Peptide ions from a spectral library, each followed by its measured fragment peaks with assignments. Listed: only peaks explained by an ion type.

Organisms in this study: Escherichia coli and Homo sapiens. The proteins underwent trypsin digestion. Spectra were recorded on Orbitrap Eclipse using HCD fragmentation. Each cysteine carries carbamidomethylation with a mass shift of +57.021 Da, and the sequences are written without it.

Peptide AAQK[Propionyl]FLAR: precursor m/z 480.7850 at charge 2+
84.044 / 31% (Q-NH3 immonium)
86.096 / 100% (L/I immonium)
101.071 / 40% (Q immonium)
115.086 / 42% (a2)
120.081 / 88% (F immonium)
143.081 / 29% (b2)
158.092 / 8% (y1-NH3)
175.119 / 59% (y1)
246.156 / 28% (y2)
359.240 / 31% (y3)
409.748 / 11% (y6(2+))
506.309 / 82% (y4)
690.429 / 72% (y5)
801.461 / 18% (y6-NH3)
818.487 / 44% (y6)
Assignment confidence: highly likely